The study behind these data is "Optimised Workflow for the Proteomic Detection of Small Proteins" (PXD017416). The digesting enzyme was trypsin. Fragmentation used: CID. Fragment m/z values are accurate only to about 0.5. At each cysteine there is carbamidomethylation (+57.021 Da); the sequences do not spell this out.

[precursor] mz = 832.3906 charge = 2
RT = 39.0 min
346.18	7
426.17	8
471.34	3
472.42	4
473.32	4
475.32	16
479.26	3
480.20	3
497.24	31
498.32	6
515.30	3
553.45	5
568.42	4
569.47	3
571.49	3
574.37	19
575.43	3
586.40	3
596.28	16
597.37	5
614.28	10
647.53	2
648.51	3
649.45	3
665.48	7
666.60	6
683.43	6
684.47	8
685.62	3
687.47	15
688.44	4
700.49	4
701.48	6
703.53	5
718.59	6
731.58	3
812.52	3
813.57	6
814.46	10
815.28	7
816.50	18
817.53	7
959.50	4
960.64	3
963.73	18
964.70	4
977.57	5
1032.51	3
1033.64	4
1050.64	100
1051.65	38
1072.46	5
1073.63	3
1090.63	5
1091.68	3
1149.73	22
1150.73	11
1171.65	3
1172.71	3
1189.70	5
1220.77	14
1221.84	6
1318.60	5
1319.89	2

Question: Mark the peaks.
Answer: y3 at 346.18, b4-H2O at 426.17, y4 at 475.32, b5-H2O at 497.24, b5 at 515.30, y5 at 574.37, a6 at 586.40, b6-H2O at 596.28, b6 at 614.28, b7-H2O at 683.43, b7-NH3 at 684.47, b7-NH3 iso1 at 685.62, y6 at 687.47, y6 iso1 at 688.44, b7 at 701.48, y7 at 816.50, y7 iso1 at 817.53, b9-H2O at 959.50, b9-H2O iso1 at 960.64, y8 at 963.73, y8 iso1 at 964.70, b9 at 977.57, y9-H2O at 1032.51, y9-NH3 at 1033.64, y9 at 1050.64, y9 iso1 at 1051.65, b10-H2O at 1072.46, b10 at 1090.63, b10 iso1 at 1091.68, y10 at 1149.73, y10 iso1 at 1150.73, b11-H2O at 1171.65, b11 at 1189.70, y11 at 1220.77, y11 iso1 at 1221.84, b12 at 1318.60

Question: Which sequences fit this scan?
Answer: EEGQAVSFEIVEGNR
Confidence: 99%
Not ruled out: -

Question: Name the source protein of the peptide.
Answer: Cold shock protein CspB (cspB, P32081), residues 42 to 56.

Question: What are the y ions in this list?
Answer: y3, y4, y5, y6, y7, y8, y9, y10 and y11.

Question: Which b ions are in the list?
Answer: b5, b6, b7, b9, b10, b11 and b12.